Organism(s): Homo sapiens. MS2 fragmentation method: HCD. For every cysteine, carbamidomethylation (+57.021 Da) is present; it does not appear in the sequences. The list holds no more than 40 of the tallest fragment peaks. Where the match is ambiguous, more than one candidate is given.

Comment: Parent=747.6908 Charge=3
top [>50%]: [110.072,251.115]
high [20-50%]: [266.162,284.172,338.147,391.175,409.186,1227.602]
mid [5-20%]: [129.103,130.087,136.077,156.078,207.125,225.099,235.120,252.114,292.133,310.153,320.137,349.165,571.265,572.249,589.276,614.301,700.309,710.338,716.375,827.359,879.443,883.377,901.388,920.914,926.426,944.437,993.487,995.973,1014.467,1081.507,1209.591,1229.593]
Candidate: (ac)-AHSAYQSNLPHNYTMTVHK [secure, 99%]
Modified residues: acetylation on the N-terminus | Error: +3.2 ppm | Backbone bonds with an ion: 11 of 18 | From protein: Nonsense-mediated mRNA decay factor SMG8 (SMG8, Q8ND04) | Position in protein: 507-525 | Species: Homo sapiens | Observed mass: 2240.051 Da | Residues the ladder does not order: A1-H2, S7-N8, P10-H11, T14-V17, H18-K19
Peak identities: 110.072 is imm(H), 129.103 is y1-18, 130.087 is y1-17, 136.077 is imm(Y), 207.125 is int(PH-28), 225.099 is int(HS), 235.120 is int(PH), 251.115 is b2, 266.162 is y2-18, 284.172 is y2, 292.133 is int(YQ), 310.153 is a3, 320.137 is b3-18, 338.147 is b3, 349.165 is int(PHN), 391.175 is b4-18, 409.186 is b4, 572.249 is b5, 614.301 is y10(2+), 700.309 is b6, 716.375 is y6, 879.443 is y7, 883.377 is b8-18, 901.388 is b8, 920.914 is b16-18(2+), 993.487 is y8, 995.973 is y17(2+), 1014.467 is b9, 1209.591 is y10-18, 1227.602 is y10